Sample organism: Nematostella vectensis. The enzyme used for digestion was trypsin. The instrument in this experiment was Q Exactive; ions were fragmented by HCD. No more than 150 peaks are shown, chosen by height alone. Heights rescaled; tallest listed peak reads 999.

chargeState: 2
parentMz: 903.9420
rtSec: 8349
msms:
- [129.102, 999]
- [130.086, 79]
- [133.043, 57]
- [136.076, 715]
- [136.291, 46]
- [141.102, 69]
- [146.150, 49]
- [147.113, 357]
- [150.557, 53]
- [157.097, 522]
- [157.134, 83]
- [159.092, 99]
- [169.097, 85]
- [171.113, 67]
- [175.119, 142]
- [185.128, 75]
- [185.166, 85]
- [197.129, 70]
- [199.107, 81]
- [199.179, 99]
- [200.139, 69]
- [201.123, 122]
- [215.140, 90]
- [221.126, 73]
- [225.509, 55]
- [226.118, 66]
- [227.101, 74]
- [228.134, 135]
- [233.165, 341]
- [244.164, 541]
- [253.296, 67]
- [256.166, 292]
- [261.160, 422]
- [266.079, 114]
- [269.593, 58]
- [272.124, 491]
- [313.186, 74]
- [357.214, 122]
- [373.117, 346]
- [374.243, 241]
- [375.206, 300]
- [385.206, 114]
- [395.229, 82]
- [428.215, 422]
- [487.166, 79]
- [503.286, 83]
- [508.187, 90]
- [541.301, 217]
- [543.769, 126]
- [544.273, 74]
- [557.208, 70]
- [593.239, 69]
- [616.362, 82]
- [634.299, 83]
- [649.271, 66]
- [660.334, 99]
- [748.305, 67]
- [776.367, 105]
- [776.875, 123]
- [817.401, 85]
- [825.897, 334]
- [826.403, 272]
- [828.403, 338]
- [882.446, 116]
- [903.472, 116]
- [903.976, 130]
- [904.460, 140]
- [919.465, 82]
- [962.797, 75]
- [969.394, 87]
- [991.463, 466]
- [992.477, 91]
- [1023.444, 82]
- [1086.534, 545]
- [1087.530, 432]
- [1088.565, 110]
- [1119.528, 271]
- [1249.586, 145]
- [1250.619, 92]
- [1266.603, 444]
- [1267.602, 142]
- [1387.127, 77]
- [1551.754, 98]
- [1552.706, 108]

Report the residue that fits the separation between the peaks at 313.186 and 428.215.
Between the peaks lies a gap of 115.029, matching aspartate (D), for which the residue mass is 115.027.

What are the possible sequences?
(+43.01)-IVGDIFQYTSQHMPK
Reliability: 90%
Alternatives: none

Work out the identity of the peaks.
m/z 129.102: a1
m/z 136.076: immonium Y
m/z 244.164: y2
m/z 157.097: b1
m/z 272.124: int. VGD
m/z 991.463: y8
m/z 1266.603: y10
m/z 261.160: int. IF
m/z 428.215: b4
m/z 147.113: y1
m/z 233.165: int. IF-CO
m/z 828.403: y7
m/z 825.897: y14++
m/z 375.206: y3
m/z 256.166: b2
m/z 826.403: y14++ isotope
m/z 1119.528: y9
m/z 541.301: b5
m/z 1267.602: y10 isotope
m/z 776.875: y13++ isotope
m/z 385.206: int. VGDI
m/z 776.367: y13++
m/z 130.086: y1-NH3
m/z 313.186: b3

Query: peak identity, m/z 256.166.
The m/z 256.166 peak is b2, meaning the first 2 residues (IV), charge 1+.

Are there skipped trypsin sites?
Missed sites: 0.

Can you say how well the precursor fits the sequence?
With a calculated m/z of 903.9458, the error comes to -4.2 ppm.

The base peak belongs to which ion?
The ion observed at m/z 129.102 is a1. It represents the first residue (I), charge 1+, minus CO.